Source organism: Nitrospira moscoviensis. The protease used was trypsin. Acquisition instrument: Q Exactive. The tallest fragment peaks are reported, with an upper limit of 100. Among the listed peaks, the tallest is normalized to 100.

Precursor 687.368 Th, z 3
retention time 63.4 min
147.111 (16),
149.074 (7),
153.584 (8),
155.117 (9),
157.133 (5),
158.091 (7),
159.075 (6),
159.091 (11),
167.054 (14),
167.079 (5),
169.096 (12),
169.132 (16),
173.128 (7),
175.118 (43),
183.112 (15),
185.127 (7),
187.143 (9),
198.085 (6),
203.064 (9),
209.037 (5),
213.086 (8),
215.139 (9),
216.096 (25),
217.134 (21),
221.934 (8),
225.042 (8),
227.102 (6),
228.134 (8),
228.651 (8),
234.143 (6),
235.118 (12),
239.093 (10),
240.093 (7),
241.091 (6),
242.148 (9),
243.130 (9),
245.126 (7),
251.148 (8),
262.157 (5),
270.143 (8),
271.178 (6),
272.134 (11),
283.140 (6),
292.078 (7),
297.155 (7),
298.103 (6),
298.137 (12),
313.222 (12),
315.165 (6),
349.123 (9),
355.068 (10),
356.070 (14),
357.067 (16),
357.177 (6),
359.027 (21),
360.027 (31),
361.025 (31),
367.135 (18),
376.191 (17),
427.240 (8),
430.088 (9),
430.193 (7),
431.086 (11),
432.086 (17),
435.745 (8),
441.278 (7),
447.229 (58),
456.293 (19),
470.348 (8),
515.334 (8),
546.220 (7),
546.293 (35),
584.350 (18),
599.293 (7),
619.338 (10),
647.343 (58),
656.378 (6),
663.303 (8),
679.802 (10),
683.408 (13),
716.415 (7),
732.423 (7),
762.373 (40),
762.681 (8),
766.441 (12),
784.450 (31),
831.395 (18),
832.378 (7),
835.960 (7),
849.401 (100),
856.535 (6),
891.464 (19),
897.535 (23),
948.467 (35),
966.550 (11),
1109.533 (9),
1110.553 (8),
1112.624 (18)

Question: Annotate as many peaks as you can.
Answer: AL-CO internal = 157.133, y(1)-NH3 = 158.091, AS internal = 159.075, y(1) = 175.118, b(2)-NH3 = 183.112, AL internal = 185.127, TL-CO internal = 187.143, SQ-H2O internal = 198.085, SD internal = 203.064, TL internal = 215.139, SQ internal = 216.096, QV internal = 228.134, LQ internal = 242.148, LE internal = 243.130, y(2)-NH3 = 272.134, b(3) = 313.222, y(6)-H2O^2+ = 315.165, y(3) = 376.191, QVSD internal = 430.193, b(4) = 441.278, y(4) = 447.229, y(5) = 546.293, y(6) = 647.343, b(6) = 683.408, y(7) = 762.373, b(7)-H2O = 766.441, b(7) = 784.450, y(8)-H2O = 831.395, y(8)-NH3 = 832.378, y(8) = 849.401, b(8) = 897.535, y(9) = 948.467, b(9)-H2O = 966.550, b(10) = 1112.624

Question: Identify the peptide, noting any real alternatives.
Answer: KALQLETLSQVSDTVASNR, 0.99

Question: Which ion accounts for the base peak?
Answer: The signal at m/z 849.401 corresponds to y(8), namely the last 8 residues (SDTVASNR), charge 1+.

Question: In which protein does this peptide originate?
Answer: ANTAR domain-containing protein (NITMOv2_1249, A0A0K2GAP7), residues 187 to 205.

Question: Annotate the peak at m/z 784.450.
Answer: The ion b(7) accounts for m/z 784.450: the first 7 residues (KALQLET), charge 1+.